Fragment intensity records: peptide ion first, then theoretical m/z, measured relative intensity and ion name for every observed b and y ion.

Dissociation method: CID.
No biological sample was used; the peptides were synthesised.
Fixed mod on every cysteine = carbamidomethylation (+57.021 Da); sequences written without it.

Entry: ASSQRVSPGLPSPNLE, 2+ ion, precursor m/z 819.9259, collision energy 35
261.14[1] [y2]
374.17[1] [b4]
375.19[1] [y3]
435.73[1] [b9++]
472.24[16] [y4]
492.27[1] [b10++]
530.27[3] [b5]
559.27[2] [y5]
584.31[1] [b12++]
629.34[10] [b6]
632.84[1] [b13++]
633.35[1] [y12++]
656.33[68] [y6]
689.86[3] [b14++]
697.38[1] [y13++]
716.37[44] [b7]
740.89[2] [y14++]
746.40[20] [b15++]
769.41[2] [y7]
784.41[1] [y15++]
813.42[1] [b8]
826.43[1] [y8]
870.44[3] [b9]
923.48[47] [y9]
983.53[100] [b10]
1010.52[12] [y10]
1080.58[2] [b11]
1109.58[3] [y11]
1167.61[18] [b12]
1264.66[1] [b13]
1265.68[1] [y12]
1378.71[1] [b14]
1393.74[1] [y13]
1480.78[1] [y14]
1491.79[1] [b15]

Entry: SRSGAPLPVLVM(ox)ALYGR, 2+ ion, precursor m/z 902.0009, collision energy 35
331.17[6] [b3]
388.19[5] [b4]
395.20[18] [y3]
433.25[1] [b9++]
459.23[18] [b5]
508.29[7] [y4]
519.29[1] [y9++]
539.32[7] [b11++]
556.28[8] [b6]
567.82[5] [y10++]
579.32[17] [y5]
612.84[6] [b12++]
624.36[7] [y11++]
648.36[17] [b13++]
669.37[38] [b7]
704.90[5] [b14++]
708.41[13] [y13++]
726.36[17] [y6]
736.92[9] [y14++]
766.42[20] [b8]
780.43[100] [y15++]
786.43[10] [b15++]
814.95[9] [b16++]
825.43[29] [y7]
858.48[55] [y16++]
865.49[31] [b9]
938.51[16] [y8]
978.57[18] [b10]
1037.58[14] [y9]
1077.64[35] [b11]
1134.63[57] [y10]
1224.68[7] [b12]
1247.72[6] [y11]
1295.71[10] [b13]
1344.77[64] [y12]
1408.80[26] [b14]
1415.81[9] [y13]
1472.83[9] [y14]
1559.86[29] [y15]
1571.86[6] [b15]
1628.88[15] [b16]

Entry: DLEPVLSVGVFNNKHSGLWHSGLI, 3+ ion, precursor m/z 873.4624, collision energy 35
245.19[1] [y2]
302.21[1] [y3]
358.16[7] [b3]
389.24[1] [y4]
413.23[1] [y7++]
441.75[1] [y8++]
455.21[1] [b4]
485.26[1] [y9++]
526.30[4] [y5]
553.79[1] [y10++]
554.28[4] [b5]
617.84[1] [y11++]
667.37[6] [b6]
712.38[3] [y6]
731.88[2] [y13++]
756.91[1] [b14++]
805.42[4] [y14++]
825.44[2] [b15++]
825.46[2] [y7]
853.47[3] [b8]
854.95[4] [y15++]
882.48[2] [y8]
883.46[26] [y16++]
897.46[1] [b17++]
910.49[2] [b9]
932.99[19] [y17++]
954.00[1] [b18++]
969.52[3] [y9]
976.51[49] [y18++]
1009.56[2] [b10]
1033.05[40] [y19++]
1047.04[1] [b19++]
1082.59[9] [y20++]
1106.57[3] [y10]
1131.11[100] [y21++]
1156.62[1] [b11]
1159.09[1] [b21++]
1187.60[3] [b22++]
1195.63[33] [y22++]
1234.67[1] [y11]
1244.14[1] [b23++]
1270.67[1] [b12]
1348.71[1] [y12]
1384.71[1] [b13]
1462.76[1] [y13]
1512.81[1] [b14]
1609.82[1] [y14]
1736.90[1] [b16]
1765.91[1] [y16]
1864.98[1] [y17]
1952.01[1] [y18]

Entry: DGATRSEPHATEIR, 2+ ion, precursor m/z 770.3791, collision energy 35
244.09[1] [b3]
288.20[4] [y2]
345.14[1] [b4]
407.69[1] [b8++]
417.25[1] [y3]
501.24[3] [b5]
518.29[1] [y4]
588.27[1] [b6]
589.33[3] [y5]
598.31[1] [y10++]
626.78[6] [b12++]
683.32[4] [b13++]
684.35[2] [y12++]
712.87[54] [y13++]
717.32[100] [b7]
726.39[6] [y6]
814.37[1] [b8]
823.44[10] [y7]
951.43[4] [b9]
952.48[1] [y8]
1039.52[5] [y9]
1123.51[1] [b11]
1252.56[8] [b12]
1296.67[1] [y11]
1365.64[2] [b13]
1367.70[1] [y12]

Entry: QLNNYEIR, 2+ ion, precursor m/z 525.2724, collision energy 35
175.12[31] [y1]
242.15[12] [b2]
288.20[78] [y2]
347.68[1] [y5++]
356.19[2] [b3]
404.70[19] [y6++]
417.25[100] [y3]
461.24[4] [y7++]
470.24[3] [b4]
580.31[58] [y4]
633.30[5] [b5]
694.35[28] [y5]
762.34[11] [b6]
808.39[63] [y6]
875.43[5] [b7]
921.48[2] [y7]

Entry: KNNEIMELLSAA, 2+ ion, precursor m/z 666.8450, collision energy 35
243.15[3] [b2]
248.12[20] [y3]
357.19[3] [b3]
361.21[15] [y4]
430.20[1] [b7++]
474.29[20] [y5]
486.23[22] [b4]
486.74[22] [b8++]
543.29[28] [b9++]
586.80[74] [b10++]
599.31[73] [b5]
603.33[22] [y6]
622.32[64] [b11++]
730.36[33] [b6]
734.38[29] [y7]
847.46[9] [y8]
859.40[41] [b7]
972.48[53] [b8]
976.50[1] [y9]
1085.57[100] [b9]
1090.54[3] [y10]
1172.60[24] [b10]
1204.59[1] [y11]
1243.64[1] [b11]

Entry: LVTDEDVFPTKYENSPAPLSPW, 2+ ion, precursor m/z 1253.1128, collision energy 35
389.18[15] [y3]
429.23[1] [b4]
502.27[1] [y4]
558.28[3] [b5]
599.32[55] [y5]
623.32[1] [b11++]
670.36[2] [y6]
673.30[10] [b6]
694.85[1] [y12++]
745.37[1] [y13++]
767.41[36] [y7]
769.37[5] [b13++]
772.37[23] [b7]
826.40[1] [b14++]
854.44[18] [y8]
867.43[1] [y15++]
918.44[1] [b16++]
919.44[45] [b8]
953.96[5] [b17++]
968.48[17] [y9]
974.48[1] [y17++]
1016.49[3] [b9]
1039.00[1] [y18++]
1096.51[2] [y19++]
1097.53[7] [y10]
1117.54[6] [b10]
1147.04[4] [y20++]
1196.57[1] [y21++]
1245.64[1] [b11]
1260.59[1] [y11]
1388.68[8] [y12]
1408.70[11] [b12]
1489.73[3] [y13]
1537.74[21] [b13]
1586.78[100] [y14]
1651.79[20] [b14]
1733.85[40] [y15]
1738.82[37] [b15]
1832.92[3] [y16]
1835.87[2] [b16]
1906.91[66] [b17]
1947.95[2] [y17]

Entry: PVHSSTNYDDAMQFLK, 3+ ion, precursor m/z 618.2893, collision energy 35
197.13[1] [b2]
211.11[1] [b4++]
260.20[8] [y2]
333.69[1] [y5++]
334.19[2] [b3]
362.17[10] [b7++]
369.20[3] [y6++]
407.27[20] [y3]
421.22[4] [b4]
426.72[9] [y7++]
443.71[23] [b8++]
484.23[5] [y8++]
501.22[100] [b9++]
508.25[3] [b5]
535.32[37] [y4]
558.73[43] [b10++]
565.76[21] [y9++]
594.25[51] [b11++]
609.30[13] [b6]
622.78[1] [y10++]
659.77[15] [b12++]
666.36[52] [y5]
673.31[1] [y11++]
716.82[1] [y12++]
723.34[43] [b7]
723.80[43] [b13++]
737.40[31] [y6]
760.34[2] [y13++]
797.34[13] [b14++]
828.87[3] [y14++]
852.43[56] [y7]
853.88[59] [b15++]
878.40[1] [y15++]
886.41[15] [b8]
967.46[47] [y8]
1001.43[7] [b9]
1116.46[2] [b10]
1130.52[5] [y9]
1187.50[3] [b11]
1244.56[1] [y10]
1318.54[1] [b12]

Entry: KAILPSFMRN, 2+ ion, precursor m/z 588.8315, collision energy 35
200.14[4] [b2]
262.18[3] [b5++]
289.16[2] [y2]
313.22[11] [b3]
376.18[5] [y6++]
379.23[3] [b7++]
420.20[3] [y3]
426.31[39] [b4]
432.72[7] [y7++]
489.27[7] [y8++]
522.80[46] [b9++]
523.36[42] [b5]
524.78[20] [y9++]
567.27[39] [y4]
610.39[2] [b6]
654.30[8] [y5]
751.36[100] [y6]
757.46[4] [b7]
864.44[21] [y7]
888.50[2] [b8]
977.52[15] [y8]
1044.60[18] [b9]
1048.56[24] [y9]

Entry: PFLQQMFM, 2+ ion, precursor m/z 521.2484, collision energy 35
150.06[6] [y1]
245.13[10] [b2]
297.13[78] [y2]
358.21[2] [b3]
428.17[25] [y3]
486.27[8] [b4]
556.23[21] [y4]
614.33[25] [b5]
684.28[2] [y5]
745.37[88] [b6]
797.37[7] [y6]
892.44[100] [b7]
944.44[2] [y7]

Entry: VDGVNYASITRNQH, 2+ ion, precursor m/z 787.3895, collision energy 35
272.12[3] [b3]
284.14[1] [y2]
371.19[1] [b4]
398.18[3] [y3]
428.23[1] [y7++]
485.24[2] [b5]
545.28[2] [y9++]
554.28[11] [y4]
602.30[17] [y10++]
645.83[1] [b12++]
648.30[3] [b6]
651.83[1] [y11++]
655.33[25] [y5]
680.34[100] [y12++]
709.85[4] [b13++]
719.34[4] [b7]
737.86[5] [y13++]
768.41[12] [y6]
806.37[1] [b8]
855.44[38] [y7]
919.45[1] [b9]
926.48[34] [y8]
1020.50[1] [b10]
1089.54[13] [y9]
1176.60[8] [b11]
1203.59[15] [y10]
1290.64[6] [b12]
1302.65[1] [y11]
1359.68[1] [y12]
1418.70[23] [b13]
1474.70[1] [y13]

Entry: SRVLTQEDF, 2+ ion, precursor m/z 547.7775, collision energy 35
166.09[19] [y1]
244.14[10] [b2]
279.17[7] [b5++]
281.11[24] [y2]
343.20[8] [b6++]
343.21[8] [b3]
407.72[8] [b7++]
410.16[15] [y3]
456.29[98] [b4]
465.24[100] [b8++]
504.26[7] [y8++]
538.21[47] [y4]
557.34[23] [b5]
639.26[47] [y5]
685.40[44] [b6]
752.35[6] [y6]
814.44[47] [b7]
851.41[13] [y7]
929.47[62] [b8]